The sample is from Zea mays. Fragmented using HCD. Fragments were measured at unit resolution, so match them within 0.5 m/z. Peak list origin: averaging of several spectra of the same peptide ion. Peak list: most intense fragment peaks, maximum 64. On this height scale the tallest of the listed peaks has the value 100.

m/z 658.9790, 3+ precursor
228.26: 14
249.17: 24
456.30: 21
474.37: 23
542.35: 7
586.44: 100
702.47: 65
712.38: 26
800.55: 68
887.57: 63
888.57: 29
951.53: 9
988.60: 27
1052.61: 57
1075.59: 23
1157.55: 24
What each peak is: [(228.26, "y_2-H2O"), (456.30, "y_4-NH3"), (586.44, "y_5"), (712.38, "b_5"), (800.55, "y_7"), (887.57, "y_8"), (888.57, "y_8 isotope"), (988.60, "y_9"), (1075.59, "y_10"), (1157.55, "b_10-H2O")]
Top candidate: YTHYM(ox)TSSTSVDINLAR
P(correct): 90%
Also possible: none
Modified residues: oxidation on M5; Formula: C84H131N23O30S; Explained intensity: 68%; Cleavages seen: 6 of 16; Order not fixed by the main ion series: Y1-M5, T6-S7, V11-D12, I13-R17